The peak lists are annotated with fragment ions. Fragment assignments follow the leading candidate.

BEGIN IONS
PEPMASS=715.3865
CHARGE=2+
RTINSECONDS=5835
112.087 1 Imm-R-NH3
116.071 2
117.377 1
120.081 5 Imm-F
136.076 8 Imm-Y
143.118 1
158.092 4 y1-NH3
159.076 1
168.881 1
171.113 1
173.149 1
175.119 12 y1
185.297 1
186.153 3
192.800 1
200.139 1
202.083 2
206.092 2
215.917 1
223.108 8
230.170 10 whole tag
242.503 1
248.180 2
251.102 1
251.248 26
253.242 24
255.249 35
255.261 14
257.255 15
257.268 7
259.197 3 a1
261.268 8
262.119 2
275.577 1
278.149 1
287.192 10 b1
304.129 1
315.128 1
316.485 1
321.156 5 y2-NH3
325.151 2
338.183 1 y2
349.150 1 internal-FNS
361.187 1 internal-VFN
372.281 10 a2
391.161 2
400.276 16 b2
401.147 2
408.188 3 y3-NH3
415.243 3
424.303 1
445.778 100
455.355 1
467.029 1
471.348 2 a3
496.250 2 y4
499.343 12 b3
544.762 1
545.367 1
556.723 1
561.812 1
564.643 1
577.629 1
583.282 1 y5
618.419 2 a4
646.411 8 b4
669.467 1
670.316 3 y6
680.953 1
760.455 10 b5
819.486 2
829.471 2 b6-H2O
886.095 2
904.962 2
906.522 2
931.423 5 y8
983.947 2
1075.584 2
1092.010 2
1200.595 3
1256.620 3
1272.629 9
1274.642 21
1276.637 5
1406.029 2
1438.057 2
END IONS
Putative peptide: (+229.16)-GLVFNSSASYR
Est. probability: 99%
Could also be: none
Formula: C61[13C]4H101N16[15N]O19
Theoretical neutral mass: 1428.7564 Da
Precursor mass error: +1.4 ppm
Organism: Cyprinodon variegatus
Neutral mass: 1428.758 Da
Residues the ladder does not order: A8-S9

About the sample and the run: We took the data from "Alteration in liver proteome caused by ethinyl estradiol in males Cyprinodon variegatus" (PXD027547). The sample was prepared from Cyprinodon variegatus. Proteins were digested with trypsin. Measurements were performed with LTQ Orbitrap Elite as the instrument.